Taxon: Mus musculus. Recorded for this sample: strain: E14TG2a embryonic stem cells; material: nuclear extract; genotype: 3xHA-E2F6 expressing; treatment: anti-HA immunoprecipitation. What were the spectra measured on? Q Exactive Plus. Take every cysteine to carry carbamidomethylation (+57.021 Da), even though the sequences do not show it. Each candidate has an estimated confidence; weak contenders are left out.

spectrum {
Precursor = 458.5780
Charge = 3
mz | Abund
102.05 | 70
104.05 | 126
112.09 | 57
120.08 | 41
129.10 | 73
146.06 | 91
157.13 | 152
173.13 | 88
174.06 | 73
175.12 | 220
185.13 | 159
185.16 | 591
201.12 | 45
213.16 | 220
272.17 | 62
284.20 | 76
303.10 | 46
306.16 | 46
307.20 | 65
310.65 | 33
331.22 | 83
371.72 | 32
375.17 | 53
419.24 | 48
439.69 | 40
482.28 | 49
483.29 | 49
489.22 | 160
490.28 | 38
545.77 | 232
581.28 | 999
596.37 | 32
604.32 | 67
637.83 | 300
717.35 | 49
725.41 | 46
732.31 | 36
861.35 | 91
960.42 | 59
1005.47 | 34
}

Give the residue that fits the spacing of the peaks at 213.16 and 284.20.
The residue mass of alanine (A) is 71.04, which matches the gap of 71.04.

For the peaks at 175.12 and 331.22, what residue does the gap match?
The difference is 156.10, which corresponds to arginine (R), residue mass 156.10.

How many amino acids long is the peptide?
Peptide length = 11 residues.

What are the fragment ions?
- 175.12: y1 +R
- 331.22: y2 +R
- 310.65: y4^2 +CE
- 375.17: y5^2 +E
- 439.69: y6^2 +E
- 489.22: y7^2 +V
- 545.77: y8^2 +L
- 581.28: y9^2 +A
- 637.83: y10^2 +L
- 213.16: b2 +VL
- 284.20: b3 +A
- 732.31: y5-17
- 861.35: y6-17
- 960.42: y7-17
- 185.16: a2
- 157.13: internal-LA-28
- 185.13: internal-LA
- 102.05: immonium E
- 112.09: immonium R-17

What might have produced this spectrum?
VLALVEECERR
Probability: 0.99

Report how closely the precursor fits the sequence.
Calculation gives m/z 458.5784, hence an error of -0.8 ppm.

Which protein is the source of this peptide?
Tuftelin-interacting protein 11 (Tfip11, Q9ERA6), residues 377 to 387.

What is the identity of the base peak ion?
The identity of the m/z 581.28 peak is y9^2: the last 9 residues (ALVEECERR), charge 2+.

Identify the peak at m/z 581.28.
The signal at m/z 581.28 is annotated y9^2: the last 9 residues (ALVEECERR), charge 2+.